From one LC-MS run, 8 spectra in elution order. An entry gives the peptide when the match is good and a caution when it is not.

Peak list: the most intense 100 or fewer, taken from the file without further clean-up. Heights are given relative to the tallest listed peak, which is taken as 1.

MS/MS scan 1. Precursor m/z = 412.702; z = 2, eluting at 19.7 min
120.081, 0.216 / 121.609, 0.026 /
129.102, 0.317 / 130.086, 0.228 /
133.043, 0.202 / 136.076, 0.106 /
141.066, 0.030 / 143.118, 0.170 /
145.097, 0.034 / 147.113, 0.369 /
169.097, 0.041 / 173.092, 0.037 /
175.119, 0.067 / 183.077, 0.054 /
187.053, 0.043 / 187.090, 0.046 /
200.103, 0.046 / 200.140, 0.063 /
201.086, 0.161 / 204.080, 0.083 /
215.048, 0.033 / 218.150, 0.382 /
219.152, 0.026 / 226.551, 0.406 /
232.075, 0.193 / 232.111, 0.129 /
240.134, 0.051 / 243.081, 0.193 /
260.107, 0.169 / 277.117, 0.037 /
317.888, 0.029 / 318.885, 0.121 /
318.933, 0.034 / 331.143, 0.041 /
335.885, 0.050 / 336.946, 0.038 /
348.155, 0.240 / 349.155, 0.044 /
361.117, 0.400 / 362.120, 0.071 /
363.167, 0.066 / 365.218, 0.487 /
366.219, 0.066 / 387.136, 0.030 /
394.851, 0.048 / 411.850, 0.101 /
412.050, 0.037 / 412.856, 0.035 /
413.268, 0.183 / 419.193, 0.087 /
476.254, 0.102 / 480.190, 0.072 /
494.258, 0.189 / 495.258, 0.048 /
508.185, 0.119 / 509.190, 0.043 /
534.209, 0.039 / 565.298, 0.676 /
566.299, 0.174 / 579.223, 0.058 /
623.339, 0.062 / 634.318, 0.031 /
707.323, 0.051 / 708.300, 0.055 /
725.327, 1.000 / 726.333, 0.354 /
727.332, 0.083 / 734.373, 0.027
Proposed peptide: VC[+57.0215]AEFAK
Estimated confidence: 99%
Peaks accounted for: Imm-F at 120.081; y1-H2O at 129.102; y1-NH3 at 130.086; Imm-C(cam) at 133.043; y1 at 147.113; internal AE-CO at 173.092; internal AE-H2O at 183.077; y2-H2O at 200.140; internal AE at 201.086; internal C[+57.0215]A-CO at 204.080; y2 at 218.150; y2 M+1 at 219.152; internal C[+57.0215]A at 232.075; a2 at 232.111; b2 at 260.107; internal EF at 277.117; b3 at 331.143; internal AEF at 348.155; internal AEF M+1 at 349.155; internal C[+57.0215]AE at 361.117; internal C[+57.0215]AE M+1 at 362.120; y6^2 at 363.167; y3 at 365.218; y3 M+1 at 366.219; internal AEFA at 419.193; y4-H2O at 476.254; y4 at 494.258; y4 M+1 at 495.258; internal C[+57.0215]AEF at 508.185; internal C[+57.0215]AEF M+1 at 509.190; y5 at 565.298; y5 M+1 at 566.299; y6-H2O at 707.323; y6-NH3 at 708.300; y6 at 725.327; y6 M+1 at 726.333; y6 M+2 at 727.332

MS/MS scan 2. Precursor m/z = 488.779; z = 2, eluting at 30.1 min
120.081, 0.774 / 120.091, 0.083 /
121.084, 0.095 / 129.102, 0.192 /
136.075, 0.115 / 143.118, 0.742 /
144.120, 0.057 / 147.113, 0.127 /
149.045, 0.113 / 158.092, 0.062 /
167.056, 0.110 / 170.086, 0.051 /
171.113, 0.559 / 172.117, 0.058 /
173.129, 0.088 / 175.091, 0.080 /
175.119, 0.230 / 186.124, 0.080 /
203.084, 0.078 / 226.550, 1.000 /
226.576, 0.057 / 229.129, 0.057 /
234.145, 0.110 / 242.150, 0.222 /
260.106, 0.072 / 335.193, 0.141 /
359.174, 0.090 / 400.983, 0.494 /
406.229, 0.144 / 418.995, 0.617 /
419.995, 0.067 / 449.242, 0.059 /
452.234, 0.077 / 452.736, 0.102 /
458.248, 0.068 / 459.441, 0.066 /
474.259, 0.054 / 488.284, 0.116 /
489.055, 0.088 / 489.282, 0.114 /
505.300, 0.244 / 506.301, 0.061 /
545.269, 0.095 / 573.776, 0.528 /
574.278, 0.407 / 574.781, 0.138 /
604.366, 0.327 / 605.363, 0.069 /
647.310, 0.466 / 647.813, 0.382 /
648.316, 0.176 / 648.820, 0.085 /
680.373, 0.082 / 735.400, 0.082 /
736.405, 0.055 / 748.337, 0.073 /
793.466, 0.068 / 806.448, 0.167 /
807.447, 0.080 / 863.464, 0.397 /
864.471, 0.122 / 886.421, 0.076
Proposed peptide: LGAMVVATSK
Estimated confidence: 99%
Peaks accounted for: y1-H2O at 129.102; a2 at 143.118; a2 M+1 at 144.120; y1 at 147.113; b2 at 171.113; b2 M+1 at 172.117; y2 at 234.145; b3 at 242.150; internal GAM at 260.106; y3 at 335.193; internal GAMV at 359.174; y4 at 406.229; y5 at 505.300; y5 M+1 at 506.301; y6 at 604.366; y8 at 806.448; y8 M+1 at 807.447; y9 at 863.464; y9 M+1 at 864.471

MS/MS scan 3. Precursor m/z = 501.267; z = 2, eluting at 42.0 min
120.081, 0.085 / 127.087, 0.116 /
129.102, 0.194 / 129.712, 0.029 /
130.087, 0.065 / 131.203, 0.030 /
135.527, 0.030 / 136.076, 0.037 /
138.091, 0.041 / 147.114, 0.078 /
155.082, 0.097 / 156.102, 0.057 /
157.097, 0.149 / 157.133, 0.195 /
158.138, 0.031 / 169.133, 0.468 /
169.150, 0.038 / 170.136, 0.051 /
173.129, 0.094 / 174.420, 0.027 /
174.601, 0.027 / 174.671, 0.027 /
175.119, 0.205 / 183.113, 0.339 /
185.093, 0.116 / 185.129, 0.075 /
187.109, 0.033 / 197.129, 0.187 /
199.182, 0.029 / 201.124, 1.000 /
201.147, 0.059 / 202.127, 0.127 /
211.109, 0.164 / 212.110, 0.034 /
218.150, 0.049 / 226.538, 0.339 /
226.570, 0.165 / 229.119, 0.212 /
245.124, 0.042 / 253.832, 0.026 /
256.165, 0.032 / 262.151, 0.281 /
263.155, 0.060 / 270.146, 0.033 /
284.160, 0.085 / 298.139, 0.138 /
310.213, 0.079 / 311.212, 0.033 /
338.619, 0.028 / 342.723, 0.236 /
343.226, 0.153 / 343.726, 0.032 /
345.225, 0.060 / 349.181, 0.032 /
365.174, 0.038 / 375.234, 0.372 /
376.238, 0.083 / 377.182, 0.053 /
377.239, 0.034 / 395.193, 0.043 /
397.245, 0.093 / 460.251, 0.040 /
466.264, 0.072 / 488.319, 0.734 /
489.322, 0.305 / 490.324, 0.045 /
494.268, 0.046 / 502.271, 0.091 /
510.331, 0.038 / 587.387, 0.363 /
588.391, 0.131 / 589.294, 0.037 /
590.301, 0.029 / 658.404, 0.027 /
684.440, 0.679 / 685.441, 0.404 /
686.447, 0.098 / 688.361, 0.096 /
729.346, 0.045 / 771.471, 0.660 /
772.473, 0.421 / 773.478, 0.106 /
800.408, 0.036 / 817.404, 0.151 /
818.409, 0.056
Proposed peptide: AIEVEDLGR
Estimated confidence: 90%
Peaks accounted for: a2 at 157.133; a2 M+1 at 158.138; y1 at 175.119; b2 at 185.129; y3 at 345.225; y4 at 460.251; y5 at 589.294; y5 M+1 at 590.301; y6 at 688.361; y7 at 817.404; y7 M+1 at 818.409
Probably co-isolated: EVSPVLISR, 2+, precursor 500.30. Ions: b2 at 229.119; y2 at 262.151; y3 at 375.234; y4 at 488.319; y5 at 587.387; y6 at 684.440; y7 at 771.471

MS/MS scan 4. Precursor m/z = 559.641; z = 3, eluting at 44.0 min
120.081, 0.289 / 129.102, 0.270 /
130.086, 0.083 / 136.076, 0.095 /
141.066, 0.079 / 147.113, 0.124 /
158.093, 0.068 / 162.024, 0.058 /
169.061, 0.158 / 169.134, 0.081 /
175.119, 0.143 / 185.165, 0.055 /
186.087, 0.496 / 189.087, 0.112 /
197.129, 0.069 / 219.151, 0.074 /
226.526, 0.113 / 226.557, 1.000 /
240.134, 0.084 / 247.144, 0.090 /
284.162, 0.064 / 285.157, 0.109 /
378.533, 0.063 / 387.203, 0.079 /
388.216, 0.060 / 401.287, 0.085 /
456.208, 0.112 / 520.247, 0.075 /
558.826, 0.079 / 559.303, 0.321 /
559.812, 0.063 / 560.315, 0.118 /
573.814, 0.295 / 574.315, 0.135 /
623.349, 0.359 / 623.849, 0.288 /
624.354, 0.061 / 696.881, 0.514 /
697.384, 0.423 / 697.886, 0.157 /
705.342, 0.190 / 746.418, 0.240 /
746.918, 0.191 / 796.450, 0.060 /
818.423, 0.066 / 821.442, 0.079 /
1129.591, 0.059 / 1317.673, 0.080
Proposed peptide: ANVFVTTTGNRDIIR
Estimated confidence: 90%
Peaks accounted for: Imm-F at 120.081; a2 at 158.093; b2-NH3 at 169.061; y1 at 175.119; b2 at 186.087; internal VF-CO at 219.151; internal VF at 247.144; b3 at 285.157; y3 at 401.287; y10^2 at 573.814; y10^2 M+1 at 574.315; y11^2 at 623.349; y11^2 M+1 at 623.849; y11^2 M+2 at 624.354; y12^2 at 696.881; y12^2 M+1 at 697.384; y12^2 M+2 at 697.886; y13^2 at 746.418; y13^2 M+1 at 746.918; y10-NH3 at 1129.591

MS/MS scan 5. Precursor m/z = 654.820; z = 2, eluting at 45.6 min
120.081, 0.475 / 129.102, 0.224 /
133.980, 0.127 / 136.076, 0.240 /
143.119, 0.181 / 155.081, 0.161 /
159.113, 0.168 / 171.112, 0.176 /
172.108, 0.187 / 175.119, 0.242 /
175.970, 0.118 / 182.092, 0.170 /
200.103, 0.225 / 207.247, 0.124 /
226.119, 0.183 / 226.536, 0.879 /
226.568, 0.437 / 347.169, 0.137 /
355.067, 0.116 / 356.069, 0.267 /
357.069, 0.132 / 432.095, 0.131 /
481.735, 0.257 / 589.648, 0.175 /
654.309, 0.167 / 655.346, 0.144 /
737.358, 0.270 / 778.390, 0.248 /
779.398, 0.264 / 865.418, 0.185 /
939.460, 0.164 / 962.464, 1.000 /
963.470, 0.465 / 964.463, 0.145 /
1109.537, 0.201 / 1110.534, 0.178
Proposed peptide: QAFPQFAEQSR
Estimated confidence: 99%
Peaks accounted for: Imm-F at 120.081; a2 at 172.108; y1 at 175.119; b2-H2O at 182.092; b2 at 200.103; internal PQ at 226.119; b3 at 347.169; y8^2 at 481.735; y6 at 737.358; y7 at 865.418; y8 at 962.464; y8 M+1 at 963.470; y9 at 1109.537; y9 M+1 at 1110.534

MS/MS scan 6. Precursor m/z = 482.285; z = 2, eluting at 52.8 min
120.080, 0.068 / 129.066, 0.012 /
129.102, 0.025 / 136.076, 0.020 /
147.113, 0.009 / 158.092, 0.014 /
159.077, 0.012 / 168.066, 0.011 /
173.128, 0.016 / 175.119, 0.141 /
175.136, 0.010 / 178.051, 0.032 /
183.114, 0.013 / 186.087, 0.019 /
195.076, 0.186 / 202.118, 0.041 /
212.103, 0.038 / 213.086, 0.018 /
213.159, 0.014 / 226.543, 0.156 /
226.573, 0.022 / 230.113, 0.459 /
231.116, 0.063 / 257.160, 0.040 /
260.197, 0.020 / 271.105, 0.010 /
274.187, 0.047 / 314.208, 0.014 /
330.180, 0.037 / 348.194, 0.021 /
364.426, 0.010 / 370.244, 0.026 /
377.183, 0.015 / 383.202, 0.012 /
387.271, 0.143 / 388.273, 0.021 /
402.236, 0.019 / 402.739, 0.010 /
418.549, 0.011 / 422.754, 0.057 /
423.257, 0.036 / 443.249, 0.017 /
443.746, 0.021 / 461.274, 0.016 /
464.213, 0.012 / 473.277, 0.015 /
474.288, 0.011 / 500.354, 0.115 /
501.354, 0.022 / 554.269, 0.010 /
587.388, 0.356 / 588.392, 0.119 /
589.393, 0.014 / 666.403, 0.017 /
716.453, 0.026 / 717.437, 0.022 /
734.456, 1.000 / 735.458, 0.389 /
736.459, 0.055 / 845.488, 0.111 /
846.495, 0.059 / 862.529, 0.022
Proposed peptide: TQFSIIVR
Estimated confidence: 99%
Peaks accounted for: Imm-F at 120.080; y1-NH3 at 158.092; y1 at 175.119; a2 at 202.118; b2-H2O at 212.103; b2-NH3 at 213.086; internal IV at 213.159; b2 at 230.113; b2 M+1 at 231.116; y2-NH3 at 257.160; y2 at 274.187; internal SII at 314.208; internal FSI-H2O at 330.180; internal FSI at 348.194; y3-NH3 at 370.244; b3 at 377.183; y3 at 387.271; y3 M+1 at 388.273; y7-H2O^2 at 422.754; y7-H2O^2 M+1 at 423.257; internal FSII at 461.274; b4 at 464.213; parent-H2O^2 at 473.277; y4 at 500.354; y4 M+1 at 501.354; y5 at 587.388; y5 M+1 at 588.392; y5 M+2 at 589.393; y6 at 734.456; y6 M+1 at 735.458; y6 M+2 at 736.459; y7-NH3 at 845.488; y7-NH3 M+1 at 846.495

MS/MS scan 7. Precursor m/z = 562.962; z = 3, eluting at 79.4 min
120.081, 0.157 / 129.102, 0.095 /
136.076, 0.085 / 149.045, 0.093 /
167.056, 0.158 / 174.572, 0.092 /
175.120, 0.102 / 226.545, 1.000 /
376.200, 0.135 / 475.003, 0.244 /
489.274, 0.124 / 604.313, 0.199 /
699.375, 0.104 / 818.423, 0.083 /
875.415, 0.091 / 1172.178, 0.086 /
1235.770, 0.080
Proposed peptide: RIWGWLGDVDISGGR
Estimated confidence: 90%
Peaks accounted for: y1 at 175.120; y4 at 376.200; y5 at 489.274; y6 at 604.313; b5 at 699.375; y9 at 875.415

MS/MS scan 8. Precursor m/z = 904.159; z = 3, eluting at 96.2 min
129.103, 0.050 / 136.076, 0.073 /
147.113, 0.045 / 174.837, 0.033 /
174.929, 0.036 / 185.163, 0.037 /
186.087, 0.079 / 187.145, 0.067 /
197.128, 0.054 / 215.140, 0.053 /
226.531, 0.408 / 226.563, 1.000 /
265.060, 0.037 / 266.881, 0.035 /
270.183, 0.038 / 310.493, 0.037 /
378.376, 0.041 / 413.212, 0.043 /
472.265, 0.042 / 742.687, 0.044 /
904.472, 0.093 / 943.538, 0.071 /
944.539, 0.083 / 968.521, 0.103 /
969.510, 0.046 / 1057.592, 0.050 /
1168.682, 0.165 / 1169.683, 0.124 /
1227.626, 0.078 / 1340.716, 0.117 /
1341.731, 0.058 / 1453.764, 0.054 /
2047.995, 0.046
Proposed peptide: GQNNLAFASLLQLGDPKPC[+57.0215]VDLLVK
Estimated confidence: 30%
Alternative assignments: GQNNLAFASLLQIGDPKPC[+57.0215]VDLLVK, 30%
Peaks accounted for, assuming the first: y1-H2O at 129.103; y1 at 147.113; b2 at 186.087; y8^2 at 472.265; y8 at 943.538; y8 M+1 at 944.539; y10 at 1168.682; y10 M+1 at 1169.683; y12 at 1340.716; y12 M+1 at 1341.731

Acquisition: Source species: Fomitopsis pinicola. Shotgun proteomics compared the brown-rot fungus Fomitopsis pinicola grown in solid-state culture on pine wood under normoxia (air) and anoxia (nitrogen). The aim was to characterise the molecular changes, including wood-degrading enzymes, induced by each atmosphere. Proteolysis was carried out with trypsin. Data acquired on Orbitrap Exploris 480.